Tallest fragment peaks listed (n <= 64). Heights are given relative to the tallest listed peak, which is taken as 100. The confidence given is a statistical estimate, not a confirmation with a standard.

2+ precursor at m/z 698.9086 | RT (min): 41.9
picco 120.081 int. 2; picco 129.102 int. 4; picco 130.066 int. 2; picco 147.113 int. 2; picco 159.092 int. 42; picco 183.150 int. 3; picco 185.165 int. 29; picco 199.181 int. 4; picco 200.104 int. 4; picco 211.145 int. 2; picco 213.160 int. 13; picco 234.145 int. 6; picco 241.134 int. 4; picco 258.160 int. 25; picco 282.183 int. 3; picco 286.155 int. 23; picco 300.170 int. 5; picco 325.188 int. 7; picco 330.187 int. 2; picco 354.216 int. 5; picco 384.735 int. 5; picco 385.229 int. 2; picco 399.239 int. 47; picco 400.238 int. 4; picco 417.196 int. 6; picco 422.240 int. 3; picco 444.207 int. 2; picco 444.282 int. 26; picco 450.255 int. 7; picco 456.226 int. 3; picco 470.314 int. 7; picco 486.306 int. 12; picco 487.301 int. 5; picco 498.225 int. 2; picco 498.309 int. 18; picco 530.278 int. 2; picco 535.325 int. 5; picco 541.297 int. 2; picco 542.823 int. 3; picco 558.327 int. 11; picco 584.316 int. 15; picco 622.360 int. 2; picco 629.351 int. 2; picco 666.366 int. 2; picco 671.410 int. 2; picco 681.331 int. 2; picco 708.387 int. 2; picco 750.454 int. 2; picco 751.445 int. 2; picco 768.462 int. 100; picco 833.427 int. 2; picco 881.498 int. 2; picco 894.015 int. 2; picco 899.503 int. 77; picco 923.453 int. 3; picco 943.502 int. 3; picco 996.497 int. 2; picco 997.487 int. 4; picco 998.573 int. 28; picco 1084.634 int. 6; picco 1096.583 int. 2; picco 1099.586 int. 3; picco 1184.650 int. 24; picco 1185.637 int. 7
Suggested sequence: VIWVMPINPISK
Confidence in the match: 0.99
Lower-ranked matches: none
Mods: none; Molecular formula: C67H109N15O15S; Intensity explained: 85%; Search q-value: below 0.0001; Organism: Cellulophaga lytica; Observed mass: 1395.803 Da; Residues whose order the peaks leave open: V1-I2, P9-I10
Labelled peaks: y1-H2O = 129.102 | y1 = 147.113 | immonium W = 159.092 | PI-CO internal = 183.150 | a2 = 185.165 | PI internal = 211.145 | b2 = 213.160 | y2 = 234.145 | WV-CO internal = 258.160 | WV internal = 286.155 | IW internal = 300.170 | PIN internal = 325.188 | y7++ = 384.735 | b3 = 399.239 | WVM internal = 417.196 | PINP internal = 422.240 | y4 = 444.282 | y8++ = 450.255 | MPIN internal = 456.226 | a4 = 470.314 | b4 = 498.309 | IWVM internal = 530.278 | PINPI internal = 535.325 | y5-NH3 = 541.297 | y5 = 558.327 | y10-NH3++ = 584.316 | PINPIS internal = 622.360 | b5 = 629.351 | y6 = 671.410 | b6-H2O = 708.387 | y7-H2O = 750.454 | y7 = 768.462 | y8-H2O = 881.498 | y8 = 899.503 | y9 = 998.573 | y10 = 1184.650

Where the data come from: Species listed for the study: Cellulophaga lytica and Pseudosulfitobacter pseudonitzschiae. Recorded for this sample: material: cells from agar colonies; medium: RMAR agar (1.2% agar). Proteins were digested with trypsin. MS/MS on Orbitrap Exploris 480, fragmentation by HCD.